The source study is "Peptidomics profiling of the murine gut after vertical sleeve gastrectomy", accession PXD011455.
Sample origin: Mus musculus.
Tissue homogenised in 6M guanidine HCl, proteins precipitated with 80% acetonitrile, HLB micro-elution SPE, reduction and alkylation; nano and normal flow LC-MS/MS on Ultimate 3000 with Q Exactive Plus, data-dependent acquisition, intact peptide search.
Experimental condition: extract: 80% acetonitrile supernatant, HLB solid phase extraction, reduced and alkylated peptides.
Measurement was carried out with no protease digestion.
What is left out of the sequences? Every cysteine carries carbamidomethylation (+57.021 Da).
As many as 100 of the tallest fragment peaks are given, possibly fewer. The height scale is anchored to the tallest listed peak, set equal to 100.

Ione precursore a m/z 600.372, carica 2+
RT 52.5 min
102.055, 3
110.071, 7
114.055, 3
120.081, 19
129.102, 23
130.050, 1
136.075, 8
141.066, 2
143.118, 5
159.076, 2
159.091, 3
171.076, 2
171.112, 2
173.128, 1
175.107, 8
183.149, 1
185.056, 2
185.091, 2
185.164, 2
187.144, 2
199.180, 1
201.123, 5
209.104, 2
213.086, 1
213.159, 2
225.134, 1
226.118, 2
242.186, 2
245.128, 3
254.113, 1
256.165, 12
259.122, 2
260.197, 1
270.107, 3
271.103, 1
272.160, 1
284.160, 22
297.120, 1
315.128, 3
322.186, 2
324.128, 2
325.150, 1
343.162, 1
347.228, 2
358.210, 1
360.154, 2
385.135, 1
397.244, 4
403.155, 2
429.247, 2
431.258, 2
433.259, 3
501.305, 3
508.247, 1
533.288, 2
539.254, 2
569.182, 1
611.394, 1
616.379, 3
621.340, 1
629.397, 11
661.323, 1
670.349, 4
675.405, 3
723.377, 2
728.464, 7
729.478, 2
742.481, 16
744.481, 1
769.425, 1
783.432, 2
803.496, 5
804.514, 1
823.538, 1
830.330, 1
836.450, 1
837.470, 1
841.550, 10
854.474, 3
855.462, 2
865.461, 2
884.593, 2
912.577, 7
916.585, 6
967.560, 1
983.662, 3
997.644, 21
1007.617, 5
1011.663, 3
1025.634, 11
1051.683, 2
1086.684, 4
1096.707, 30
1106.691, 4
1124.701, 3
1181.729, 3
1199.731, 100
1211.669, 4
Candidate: [+42.0106]-AGLLKKTTGLVG
Posterior probability: 0.99
Mods: acetylation on the N-terminus; Theoretical neutral mass: 1198.7285 Da; Explained intensity: 50%; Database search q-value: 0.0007; From protein: NADH dehydrogenase [ubiquinone] 1 alpha subcomplex subunit 5 (Ndufa5, Q9CPP6); Residues: 2-13; Organism: Mus musculus; Observed mass: 1198.729 Da
Fragment annotation: 114.06 is b1, 171.08 is b2, 175.11 is y2, 256.17 is a3, 284.16 is b3, 397.24 is b4, 675.41 is y7, 803.50 is y8, 916.59 is y9, 997.64 is a10, 1007.62 is b10-H2O, 1011.66 is y10-H2O, 1025.63 is b10, 1086.68 is y11, 1096.71 is a11, 1106.69 is b11-H2O, 1124.70 is b11, 1199.73 is precursor